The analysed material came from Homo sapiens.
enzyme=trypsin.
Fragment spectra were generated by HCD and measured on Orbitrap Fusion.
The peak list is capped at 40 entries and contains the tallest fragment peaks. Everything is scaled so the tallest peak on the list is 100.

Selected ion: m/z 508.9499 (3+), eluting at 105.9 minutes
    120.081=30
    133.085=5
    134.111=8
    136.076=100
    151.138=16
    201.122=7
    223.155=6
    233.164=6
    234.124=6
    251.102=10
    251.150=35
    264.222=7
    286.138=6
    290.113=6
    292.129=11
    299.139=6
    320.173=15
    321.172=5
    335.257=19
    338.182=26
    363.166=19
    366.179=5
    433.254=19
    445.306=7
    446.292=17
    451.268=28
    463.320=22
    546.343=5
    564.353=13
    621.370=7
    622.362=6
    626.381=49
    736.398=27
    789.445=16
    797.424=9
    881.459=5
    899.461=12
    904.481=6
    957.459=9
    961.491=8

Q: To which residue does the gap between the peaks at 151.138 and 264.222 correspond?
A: Between the peaks lies a gap of 113.084, matching leucine or isoleucine (L/I), for which the residue mass is 113.084.

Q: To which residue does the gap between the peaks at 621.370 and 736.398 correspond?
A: The match is aspartate (D): gap 115.028, residue mass 115.027.

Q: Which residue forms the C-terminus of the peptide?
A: K, lysine.

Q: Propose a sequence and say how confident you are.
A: LHSLLGDYYQAIK[Label:2H(4)]
Certainty: high, 99%

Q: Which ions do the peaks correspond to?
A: 134.111: y1-NH3 | 136.076: immonium Y | 151.138: y1 | 201.122: int. SL | 223.155: a2 | 251.150: b2 | 264.222: y2 | 286.138: int. LGD | 292.129: int. YQ | 320.173: b3-H2O | 335.257: y3 | 338.182: b3 | 363.166: int. YQA | 433.254: b4-H2O | 445.306: y4-H2O | 446.292: y4-NH3 | 451.268: b4 | 463.320: y4 | 546.343: b5-H2O | 564.353: b5 | 621.370: b6 | 626.381: y5 | 736.398: b7 | 789.445: y6 | 881.459: b8-H2O | 899.461: b8 | 961.491: y8

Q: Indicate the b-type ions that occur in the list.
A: b2, b3, b4, b5, b6, b7 and b8.

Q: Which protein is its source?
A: Eukaryotic translation initiation factor 3 subunit L (EIF3L, Q9Y262), residues 280 to 292.

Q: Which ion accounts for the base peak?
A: The m/z 136.076 peak is immonium Y, meaning the immonium ion of tyrosine.